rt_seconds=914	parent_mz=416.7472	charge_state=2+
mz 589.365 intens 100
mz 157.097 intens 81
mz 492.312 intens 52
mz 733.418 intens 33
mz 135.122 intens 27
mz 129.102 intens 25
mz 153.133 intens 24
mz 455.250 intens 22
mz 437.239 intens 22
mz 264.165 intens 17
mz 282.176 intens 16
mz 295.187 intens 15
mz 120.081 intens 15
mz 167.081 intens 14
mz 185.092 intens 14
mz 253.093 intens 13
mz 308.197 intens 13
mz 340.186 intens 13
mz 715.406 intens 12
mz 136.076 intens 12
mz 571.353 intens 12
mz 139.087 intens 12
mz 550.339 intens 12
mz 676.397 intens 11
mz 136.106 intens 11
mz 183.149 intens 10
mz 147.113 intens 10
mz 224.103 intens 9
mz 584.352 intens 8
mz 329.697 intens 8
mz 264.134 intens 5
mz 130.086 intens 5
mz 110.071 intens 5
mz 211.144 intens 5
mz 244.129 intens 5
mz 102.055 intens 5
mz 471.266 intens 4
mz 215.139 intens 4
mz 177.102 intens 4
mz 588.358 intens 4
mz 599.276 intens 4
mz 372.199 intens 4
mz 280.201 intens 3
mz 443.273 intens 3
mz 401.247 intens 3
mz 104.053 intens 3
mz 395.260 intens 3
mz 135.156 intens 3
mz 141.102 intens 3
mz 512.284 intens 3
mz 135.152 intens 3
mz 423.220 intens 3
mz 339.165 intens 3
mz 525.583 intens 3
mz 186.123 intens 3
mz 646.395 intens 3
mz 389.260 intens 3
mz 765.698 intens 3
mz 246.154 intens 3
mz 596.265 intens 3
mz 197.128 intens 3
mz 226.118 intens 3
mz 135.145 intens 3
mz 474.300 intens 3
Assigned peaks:
* 153.133 = y1 +K(+6.02)
* 282.176 = y2 +E
* 395.260 = y3 +L
* 492.312 = y4 +P
* 589.365 = y5 +P
* 295.187 = y5++
* 676.397 = y6 +S
* 733.418 = y7 +G
* 157.097 = b2 +VG
* 244.129 = b3 +S
* 135.122 = y1-H2O
* 136.106 = y1-NH3
* 264.165 = y2-H2O
* 474.300 = y4-H2O
* 571.353 = y5-H2O
* 329.697 = y6-H2O++
* 715.406 = y7-H2O
* 139.087 = b2-H2O
* 226.118 = b3-H2O
* 129.102 = a2
* 167.081 = internal SP-H2O
* 183.149 = internal PL-CO
* 185.092 = internal SP
* 211.144 = internal PL
* 308.197 = internal PPL
* 339.165 = internal GSPP
* 340.186 = internal PLE
* 437.239 = internal PPLE
* 102.055 = E immonium
Candidate sequences:
#1 VGSPPLEK(+6.02) (very high)
Modifications: a heavy SILAC label on K8
Theoretical neutral mass: 831.4797 Da
Bonds covered: 7 of 7
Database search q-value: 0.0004
Organism: Mus musculus

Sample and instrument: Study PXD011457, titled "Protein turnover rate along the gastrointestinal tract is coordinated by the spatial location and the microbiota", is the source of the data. The sample was sourced from Mus musculus. Recorded for this sample: treatment: germ-free. Protein cleavage by trypsin. Ion dissociation was performed by HCD.